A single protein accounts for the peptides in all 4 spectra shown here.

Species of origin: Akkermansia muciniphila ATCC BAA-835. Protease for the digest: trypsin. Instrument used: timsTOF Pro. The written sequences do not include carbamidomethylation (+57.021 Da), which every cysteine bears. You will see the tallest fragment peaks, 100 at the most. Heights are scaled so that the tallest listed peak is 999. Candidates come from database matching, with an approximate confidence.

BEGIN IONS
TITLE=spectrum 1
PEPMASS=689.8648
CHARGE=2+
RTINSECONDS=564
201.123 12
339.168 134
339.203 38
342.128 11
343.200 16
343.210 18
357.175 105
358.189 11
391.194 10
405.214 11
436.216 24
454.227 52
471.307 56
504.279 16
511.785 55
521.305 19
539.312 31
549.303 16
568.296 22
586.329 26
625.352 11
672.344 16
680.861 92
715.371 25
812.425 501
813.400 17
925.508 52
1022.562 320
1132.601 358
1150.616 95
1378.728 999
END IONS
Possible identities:
#1 EVQPIPEDKPAR: 0.99
Fragment ions:
201.123 → a2
339.168 → b3-H2O
339.203 → QPI internal
342.128 → PED internal
343.210 → y3
357.175 → b3
358.189 → y6^2
436.216 → b4-H2O
454.227 → b4
471.307 → y4
511.785 → y9^2
549.303 → b5-H2O
586.329 → y5
625.352 → y11^2
680.861 → precursor-H2O^2
715.371 → y6
812.425 → y7
925.508 → y8
1022.562 → y9
1132.601 → y10-H2O
1150.616 → y10
1378.728 → precursor

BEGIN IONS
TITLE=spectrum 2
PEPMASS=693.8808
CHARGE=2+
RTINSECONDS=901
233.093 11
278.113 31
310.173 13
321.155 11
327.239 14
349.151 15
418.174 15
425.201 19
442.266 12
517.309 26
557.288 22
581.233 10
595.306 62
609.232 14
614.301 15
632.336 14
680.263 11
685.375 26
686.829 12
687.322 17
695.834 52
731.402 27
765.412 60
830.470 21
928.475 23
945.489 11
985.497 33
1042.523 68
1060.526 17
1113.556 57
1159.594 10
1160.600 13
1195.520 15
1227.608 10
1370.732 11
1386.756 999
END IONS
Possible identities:
#1 KVVDDVVDGLTAR: 0.99
Fragment ions:
327.239 → b3
442.266 → b4
517.309 → y5
557.288 → b5
632.336 → y6
685.375 → precursor-NH3^2
731.402 → y7
830.470 → y8
928.475 → y9-NH3
945.489 → y9
1042.523 → y10-H2O
1060.526 → y10
1159.594 → y11
1160.600 → y11+i
1386.756 → precursor

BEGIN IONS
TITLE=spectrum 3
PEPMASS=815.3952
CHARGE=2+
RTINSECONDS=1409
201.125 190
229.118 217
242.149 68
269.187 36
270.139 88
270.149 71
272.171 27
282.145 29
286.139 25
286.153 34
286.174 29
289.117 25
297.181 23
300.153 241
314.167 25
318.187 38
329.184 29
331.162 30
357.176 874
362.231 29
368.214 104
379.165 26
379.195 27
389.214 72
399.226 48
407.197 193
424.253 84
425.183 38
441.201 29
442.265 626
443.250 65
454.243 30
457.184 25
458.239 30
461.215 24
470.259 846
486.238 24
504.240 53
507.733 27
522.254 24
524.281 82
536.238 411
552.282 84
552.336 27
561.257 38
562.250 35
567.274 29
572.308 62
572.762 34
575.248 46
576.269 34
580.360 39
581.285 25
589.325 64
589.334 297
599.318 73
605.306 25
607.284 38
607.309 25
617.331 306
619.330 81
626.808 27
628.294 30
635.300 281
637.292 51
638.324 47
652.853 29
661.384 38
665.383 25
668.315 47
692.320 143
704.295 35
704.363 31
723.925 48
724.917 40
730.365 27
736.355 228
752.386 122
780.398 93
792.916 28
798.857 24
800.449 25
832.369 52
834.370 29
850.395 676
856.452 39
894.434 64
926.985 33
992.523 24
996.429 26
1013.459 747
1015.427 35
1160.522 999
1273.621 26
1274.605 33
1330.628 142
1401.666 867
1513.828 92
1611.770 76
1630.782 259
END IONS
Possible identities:
#1 DIAGLFYNTVEMEK: 0.99
Fragment ions:
201.125 → a2
229.118 → b2
242.149 → IAG internal
282.145 → b3-H2O
300.153 → b3
329.184 → a4
357.176 → b4
389.214 → AGLF internal
407.197 → y3
425.183 → FYN internal
442.265 → a5
470.259 → b5
536.238 → y4
589.334 → a6
599.318 → b6-H2O
617.331 → b6
628.294 → y10-H2O^2
635.300 → y5
736.355 → y6
780.398 → b7
850.395 → y7
894.434 → b8
996.429 → y8-NH3
1013.459 → y8
1160.522 → y9
1273.621 → y10
1330.628 → y11
1401.666 → y12

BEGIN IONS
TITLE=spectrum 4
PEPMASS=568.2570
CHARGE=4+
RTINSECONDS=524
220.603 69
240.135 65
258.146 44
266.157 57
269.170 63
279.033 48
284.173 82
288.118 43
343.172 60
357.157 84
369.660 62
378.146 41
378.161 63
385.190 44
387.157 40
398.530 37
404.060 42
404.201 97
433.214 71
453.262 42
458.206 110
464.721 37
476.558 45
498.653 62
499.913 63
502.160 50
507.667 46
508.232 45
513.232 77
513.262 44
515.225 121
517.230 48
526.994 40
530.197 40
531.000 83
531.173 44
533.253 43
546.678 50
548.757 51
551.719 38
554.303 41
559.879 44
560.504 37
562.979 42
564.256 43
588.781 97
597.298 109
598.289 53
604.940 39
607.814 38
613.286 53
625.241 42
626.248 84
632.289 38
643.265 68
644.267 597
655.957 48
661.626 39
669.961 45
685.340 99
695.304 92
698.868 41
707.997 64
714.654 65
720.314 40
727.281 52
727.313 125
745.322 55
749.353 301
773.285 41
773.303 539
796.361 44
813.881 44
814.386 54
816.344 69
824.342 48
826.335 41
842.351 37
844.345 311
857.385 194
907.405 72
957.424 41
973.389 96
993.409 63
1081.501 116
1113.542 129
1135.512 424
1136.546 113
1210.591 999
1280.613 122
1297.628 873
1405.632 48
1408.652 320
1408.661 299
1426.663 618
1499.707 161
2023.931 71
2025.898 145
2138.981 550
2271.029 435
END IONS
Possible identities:
#1 MPQTGEEAESPQKGDSWQHK: 0.99
Fragment ions:
266.157 → y2-H2O
284.173 → y2
288.118 → TGE internal
343.172 → y5^2
357.157 → b3
404.201 → y10^3
433.214 → y11^3
458.206 → b4
513.232 → PQTGE internal
515.225 → b5
548.757 → y9-NH3^2
604.940 → y16^3
613.286 → PQKGDS internal
644.267 → b6
685.340 → y5
727.313 → b14-NH3^2
749.353 → y13^2
773.303 → b7
813.881 → y14^2
814.386 → y14^2+i
826.335 → b8-H2O
844.345 → b8
857.385 → y7
957.424 → y17^2
973.389 → b9
1113.542 → y9
1135.512 → precursor^2
1210.591 → y10
1297.628 → y11
1408.661 → y12-H2O
1426.663 → y12
2138.981 → y19

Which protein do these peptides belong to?
RNA helicase (Amuc_0452, B2UNH8).

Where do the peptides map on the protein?
KVVDDVVDGLTAR (255-267), EVQPIPEDKPAR (429-440), MPQTGEEAESPQKGDSWQHK (445-464), DIAGLFYNTVEMEK (484-497).

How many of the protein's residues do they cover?
59 of 604 residues covered (10%).